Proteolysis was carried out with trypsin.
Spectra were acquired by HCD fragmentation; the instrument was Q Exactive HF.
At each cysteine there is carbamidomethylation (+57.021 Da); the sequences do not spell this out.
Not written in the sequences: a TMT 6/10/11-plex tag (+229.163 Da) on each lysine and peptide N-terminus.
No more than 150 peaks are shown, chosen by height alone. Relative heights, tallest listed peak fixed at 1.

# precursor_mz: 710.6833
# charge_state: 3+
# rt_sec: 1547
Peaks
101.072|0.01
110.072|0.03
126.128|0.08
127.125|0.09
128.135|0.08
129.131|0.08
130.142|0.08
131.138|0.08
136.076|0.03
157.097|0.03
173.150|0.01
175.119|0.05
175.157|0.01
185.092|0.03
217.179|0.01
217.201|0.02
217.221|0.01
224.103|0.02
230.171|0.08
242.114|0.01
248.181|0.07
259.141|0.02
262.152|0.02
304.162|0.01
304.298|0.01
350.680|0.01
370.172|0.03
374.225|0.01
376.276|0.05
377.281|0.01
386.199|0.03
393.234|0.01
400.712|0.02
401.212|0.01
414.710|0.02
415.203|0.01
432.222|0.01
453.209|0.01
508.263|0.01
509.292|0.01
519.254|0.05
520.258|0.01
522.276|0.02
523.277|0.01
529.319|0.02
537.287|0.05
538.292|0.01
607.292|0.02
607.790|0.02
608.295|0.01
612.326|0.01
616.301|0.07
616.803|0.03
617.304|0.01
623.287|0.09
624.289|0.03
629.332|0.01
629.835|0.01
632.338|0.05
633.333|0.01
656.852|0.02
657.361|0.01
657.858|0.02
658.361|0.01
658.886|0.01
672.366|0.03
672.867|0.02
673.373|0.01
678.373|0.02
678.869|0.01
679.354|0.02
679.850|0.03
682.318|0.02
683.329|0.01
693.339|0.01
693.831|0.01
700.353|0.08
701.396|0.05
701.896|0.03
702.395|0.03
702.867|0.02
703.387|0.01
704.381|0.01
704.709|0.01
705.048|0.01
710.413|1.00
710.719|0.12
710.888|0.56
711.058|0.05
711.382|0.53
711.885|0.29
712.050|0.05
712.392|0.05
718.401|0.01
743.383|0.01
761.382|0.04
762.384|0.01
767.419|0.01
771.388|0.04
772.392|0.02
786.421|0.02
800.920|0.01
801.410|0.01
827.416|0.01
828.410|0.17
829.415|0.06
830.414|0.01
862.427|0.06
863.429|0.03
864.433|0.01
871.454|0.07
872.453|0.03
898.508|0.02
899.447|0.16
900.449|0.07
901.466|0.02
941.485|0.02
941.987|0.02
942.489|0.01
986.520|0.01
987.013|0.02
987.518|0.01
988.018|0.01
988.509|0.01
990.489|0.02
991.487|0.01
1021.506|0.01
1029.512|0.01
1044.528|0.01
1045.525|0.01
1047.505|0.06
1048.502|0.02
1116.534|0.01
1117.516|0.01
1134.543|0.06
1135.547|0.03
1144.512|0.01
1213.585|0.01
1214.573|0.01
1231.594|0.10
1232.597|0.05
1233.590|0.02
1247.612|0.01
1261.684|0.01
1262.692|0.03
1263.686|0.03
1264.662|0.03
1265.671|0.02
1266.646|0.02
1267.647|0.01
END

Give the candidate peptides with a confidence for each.
GSYYAGAPSGQTELSQER
Confidence: high

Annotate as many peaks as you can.
175.119 y1, 304.162 y2, 432.222 y3, 519.254 y4, 632.338 y5, 761.382 y6, 862.427 y7, 990.489 y8, 1047.505 y9, 1134.543 y10, 1231.594 y11, 616.301 y11++, 374.225 b2, 537.287 b3, 700.353 b4, 771.388 b5, 828.410 b6, 899.447 b7, 1116.534 y10-H2O, 1117.516 y10-NH3, 1213.585 y11-H2O, 1214.573 y11-NH3, 607.292 y11-H2O++, 607.790 y11-NH3++, 509.292 a3, 871.454 a7, 157.097 internal PS-CO, 185.092 internal PS, 224.103 internal PSG-H2O, 242.114 internal PSG, 370.172 internal PSGQ, 101.072 imm. Q, 136.076 imm. Y, 230.171 intact tag, 126.128 reporter ion, 127.125 reporter ion, 128.135 reporter ion, 129.131 reporter ion, 130.142 reporter ion, 131.138 reporter ion, 520.258 y4 isotope, 538.292 b3 isotope, 608.295 y11-NH3++ isotope, 616.803 y11++ isotope, 617.304 y11++ 2nd isotope, 762.384 y6 isotope, 772.392 b5 isotope, 829.415 b6 isotope, 830.414 b6 2nd isotope, 863.429 y7 isotope, 864.433 y7 2nd isotope, 872.453 a7 isotope, 900.449 b7 isotope, 991.487 y8 isotope, 1048.502 y9 isotope, 1135.547 y10 isotope, 1232.597 y11 isotope, 1233.590 y11 2nd isotope

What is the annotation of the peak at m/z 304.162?
The peak at m/z 304.162 is the ion y2, which here means the last 2 residues (ER), charge 1+.

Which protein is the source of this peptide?
AT hook, DNA binding motif, containing 1 (Ahdc1, D4A5R3), residues 810 to 827.

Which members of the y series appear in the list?
y1, y2, y3, y4, y5, y6, y7, y8, y9, y10 and y11.